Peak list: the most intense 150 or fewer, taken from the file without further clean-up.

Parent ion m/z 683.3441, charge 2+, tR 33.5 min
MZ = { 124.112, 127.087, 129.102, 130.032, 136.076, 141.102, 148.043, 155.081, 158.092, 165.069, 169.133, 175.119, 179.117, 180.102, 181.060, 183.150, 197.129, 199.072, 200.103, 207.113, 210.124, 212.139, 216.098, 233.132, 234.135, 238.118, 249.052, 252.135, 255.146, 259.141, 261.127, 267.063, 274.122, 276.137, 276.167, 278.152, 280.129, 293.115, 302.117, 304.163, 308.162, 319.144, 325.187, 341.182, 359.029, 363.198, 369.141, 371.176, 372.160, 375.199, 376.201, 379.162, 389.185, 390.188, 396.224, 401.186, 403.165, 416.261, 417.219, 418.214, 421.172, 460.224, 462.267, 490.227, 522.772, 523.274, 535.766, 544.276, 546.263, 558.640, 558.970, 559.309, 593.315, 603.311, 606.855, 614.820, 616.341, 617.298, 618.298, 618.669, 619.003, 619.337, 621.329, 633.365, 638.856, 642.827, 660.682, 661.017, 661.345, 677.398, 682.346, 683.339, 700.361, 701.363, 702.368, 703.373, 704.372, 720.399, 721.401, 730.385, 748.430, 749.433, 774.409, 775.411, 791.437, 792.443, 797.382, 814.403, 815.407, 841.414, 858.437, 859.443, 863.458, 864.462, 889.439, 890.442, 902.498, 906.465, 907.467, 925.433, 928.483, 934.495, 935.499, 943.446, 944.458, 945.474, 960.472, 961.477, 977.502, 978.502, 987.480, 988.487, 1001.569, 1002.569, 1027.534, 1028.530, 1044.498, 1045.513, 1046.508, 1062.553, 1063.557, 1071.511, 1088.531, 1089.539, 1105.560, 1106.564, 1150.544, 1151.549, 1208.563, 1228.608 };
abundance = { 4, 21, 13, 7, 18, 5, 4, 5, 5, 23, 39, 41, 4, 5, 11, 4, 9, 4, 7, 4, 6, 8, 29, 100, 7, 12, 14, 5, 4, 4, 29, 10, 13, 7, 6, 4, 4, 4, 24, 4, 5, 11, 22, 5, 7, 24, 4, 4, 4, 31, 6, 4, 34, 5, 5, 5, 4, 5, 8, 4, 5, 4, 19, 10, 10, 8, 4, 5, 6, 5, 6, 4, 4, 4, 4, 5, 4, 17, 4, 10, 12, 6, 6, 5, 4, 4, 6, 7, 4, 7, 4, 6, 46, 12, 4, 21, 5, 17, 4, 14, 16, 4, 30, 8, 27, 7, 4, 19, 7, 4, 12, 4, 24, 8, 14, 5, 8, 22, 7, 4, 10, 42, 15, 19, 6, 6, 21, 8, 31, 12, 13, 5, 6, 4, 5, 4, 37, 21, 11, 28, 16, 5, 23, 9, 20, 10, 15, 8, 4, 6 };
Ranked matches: {"M[Oxidation]LQADASK[Carbamyl]VSTR": 0.90}
Modified residues: oxidation on M1 and carbamylation on K8
Precursor error: +1.3 ppm
Backbone bonds with an ion: 10 of 11
Protein: RNA-splicing ligase RtcB homolog (PTSG_06172, F2UC58)
Protein positions: 213-224
Protein's organism: Salpingoeca rosetta
Neutral mass: 1364.674 Da
Explained peaks: y(1) (175.119), y(2) (276.167), y(3) (363.198), y(4) (462.267), y(5) (633.365), y(6) (720.399), y(7) (791.437), y(7)^2 (396.224), y(8) (906.465), y(9) (977.502), y(10) (1105.560), b(2) (261.127), b(3) (389.185), b(4) (460.224), y(1)-NH3 (158.092), y(2)-NH3 (259.141), y(5)-NH3 (616.341), y(6)-NH3 (703.373), y(7)-NH3 (774.409), y(8)-NH3 (889.439), y(9)-NH3 (960.472), y(10)-NH3 (1088.531), y(10)-H2O^2 (544.276), b(2)-CH4SO (197.129), b(3)-CH4SO (325.187), b(3)-H2O (371.176), b(3)-NH3 (372.160), a(2) (233.132), p^2 (683.339), a(2) iso1 (234.135), b(3) iso1 (390.188), y(6)-NH3 iso1 (704.372), y(6) iso1 (721.401), y(7)-NH3 iso1 (775.411), y(7) iso1 (792.443), y(8)-NH3 iso1 (890.442), y(8) iso1 (907.467), y(9)-NH3 iso1 (961.477), y(9) iso1 (978.502), y(10)-NH3 iso1 (1089.539), y(10) iso1 (1106.564)

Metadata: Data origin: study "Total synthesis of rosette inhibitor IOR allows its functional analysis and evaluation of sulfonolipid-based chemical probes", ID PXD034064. The proteins had been digested by trypsin.